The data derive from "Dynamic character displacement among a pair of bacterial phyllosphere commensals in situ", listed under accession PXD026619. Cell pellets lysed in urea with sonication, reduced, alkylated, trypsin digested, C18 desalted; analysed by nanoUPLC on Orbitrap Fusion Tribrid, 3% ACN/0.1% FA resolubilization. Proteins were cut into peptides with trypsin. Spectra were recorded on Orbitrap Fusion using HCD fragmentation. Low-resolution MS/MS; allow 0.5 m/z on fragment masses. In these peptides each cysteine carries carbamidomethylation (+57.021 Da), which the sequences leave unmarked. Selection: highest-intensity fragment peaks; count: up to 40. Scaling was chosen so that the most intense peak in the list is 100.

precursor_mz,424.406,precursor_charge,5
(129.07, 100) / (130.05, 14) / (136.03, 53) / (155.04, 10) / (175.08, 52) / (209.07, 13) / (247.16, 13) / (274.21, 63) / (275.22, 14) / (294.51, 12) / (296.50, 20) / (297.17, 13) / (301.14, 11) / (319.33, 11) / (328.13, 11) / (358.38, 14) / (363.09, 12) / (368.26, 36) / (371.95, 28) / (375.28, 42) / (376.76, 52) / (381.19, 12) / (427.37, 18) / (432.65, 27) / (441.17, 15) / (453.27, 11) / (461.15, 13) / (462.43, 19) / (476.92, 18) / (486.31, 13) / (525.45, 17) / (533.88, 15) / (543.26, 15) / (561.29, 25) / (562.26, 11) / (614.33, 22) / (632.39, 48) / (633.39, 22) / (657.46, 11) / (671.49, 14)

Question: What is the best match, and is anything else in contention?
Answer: KYHAHDEANEYKAGETVR
How sure: firm, 99%
Close rivals: n/a

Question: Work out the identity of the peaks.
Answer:
- imm. Y, 136.03
- y1, 175.08
- y2, 274.21
- b5^2, 319.33
- y3, 375.28
- b6^2, 376.76
- b7^2, 441.17
- y8^2, 462.43
- b8^2, 476.92
- y4-18, 486.31
- b9^2, 533.88
- y5-18, 543.26
- y5, 561.29
- y5 isotope, 562.26
- y6-18, 614.33
- y6, 632.39
- y6 isotope, 633.39

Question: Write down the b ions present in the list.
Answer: b5, b6, b7, b8 and b9.

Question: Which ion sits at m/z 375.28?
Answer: m/z 375.28 = y3; the last 3 residues (TVR), charge 1+.